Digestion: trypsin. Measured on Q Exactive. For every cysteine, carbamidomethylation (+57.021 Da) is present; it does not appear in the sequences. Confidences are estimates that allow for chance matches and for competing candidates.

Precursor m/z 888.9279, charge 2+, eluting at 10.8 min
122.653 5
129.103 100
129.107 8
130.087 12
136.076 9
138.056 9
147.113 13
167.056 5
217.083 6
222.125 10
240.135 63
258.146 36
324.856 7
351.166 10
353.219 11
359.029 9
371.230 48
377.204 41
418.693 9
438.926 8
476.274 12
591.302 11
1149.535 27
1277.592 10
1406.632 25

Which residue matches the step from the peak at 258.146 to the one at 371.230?
The gap amounts to 113.084; the matching residue is leucine or isoleucine (L/I) at residue mass 113.084.

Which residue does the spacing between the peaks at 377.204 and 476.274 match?
Subtraction gives 99.070, which matches the residue mass of valine (V) (99.068).

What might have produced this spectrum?
* EKIEQEESNVDVTEK (prob. 99%)

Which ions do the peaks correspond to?
y1-H2O: 129.103
y1-NH3: 130.087
y1: 147.113
internal ES: 217.083
b2-H2O: 240.135
b2: 258.146
b3-H2O: 353.219
b3: 371.230
y3: 377.204
y4: 476.274
y5: 591.302
y10: 1149.535
y11: 1277.592
y12: 1406.632